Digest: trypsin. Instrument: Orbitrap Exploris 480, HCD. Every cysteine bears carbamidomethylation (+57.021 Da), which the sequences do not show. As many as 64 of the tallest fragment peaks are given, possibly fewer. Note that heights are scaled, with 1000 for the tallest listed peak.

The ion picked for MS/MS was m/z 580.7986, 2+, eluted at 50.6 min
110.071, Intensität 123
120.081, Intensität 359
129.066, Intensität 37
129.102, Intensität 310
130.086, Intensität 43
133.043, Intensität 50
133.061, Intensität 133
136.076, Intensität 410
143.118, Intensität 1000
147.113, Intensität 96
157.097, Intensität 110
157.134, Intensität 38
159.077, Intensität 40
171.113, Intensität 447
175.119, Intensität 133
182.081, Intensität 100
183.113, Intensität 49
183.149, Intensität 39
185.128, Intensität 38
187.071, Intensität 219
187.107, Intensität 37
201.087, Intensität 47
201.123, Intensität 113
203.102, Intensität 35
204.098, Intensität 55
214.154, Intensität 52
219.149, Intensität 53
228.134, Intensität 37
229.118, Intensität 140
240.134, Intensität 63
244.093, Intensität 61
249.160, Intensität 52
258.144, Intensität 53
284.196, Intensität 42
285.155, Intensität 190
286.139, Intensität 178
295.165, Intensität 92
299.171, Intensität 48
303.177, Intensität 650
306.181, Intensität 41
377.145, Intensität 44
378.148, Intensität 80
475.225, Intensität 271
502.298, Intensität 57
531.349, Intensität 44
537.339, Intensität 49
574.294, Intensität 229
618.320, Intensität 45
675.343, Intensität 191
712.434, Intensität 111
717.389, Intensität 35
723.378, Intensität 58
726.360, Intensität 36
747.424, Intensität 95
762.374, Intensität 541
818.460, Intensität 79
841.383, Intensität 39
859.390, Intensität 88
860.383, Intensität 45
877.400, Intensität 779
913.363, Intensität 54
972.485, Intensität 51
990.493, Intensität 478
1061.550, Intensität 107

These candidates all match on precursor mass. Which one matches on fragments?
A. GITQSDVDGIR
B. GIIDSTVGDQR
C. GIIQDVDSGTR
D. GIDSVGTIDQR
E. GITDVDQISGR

B.

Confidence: high
Assignments: y1 at 175.119, y2 at 303.177, y4 at 475.225, y5 at 574.294, y6 at 675.343, y7 at 762.374, y8 at 877.400, y9 at 990.493, b2 at 171.113, b3 at 284.196, y8-H2O at 859.390, a2 at 143.118, int(VG-CO) at 129.102, int(VG) at 157.097, int(TV-H2O) at 183.113, int(TV) at 201.123, int(ID) at 229.118, int(TVG-H2O) at 240.134, int(DQ) at 244.093, int(TVG) at 258.144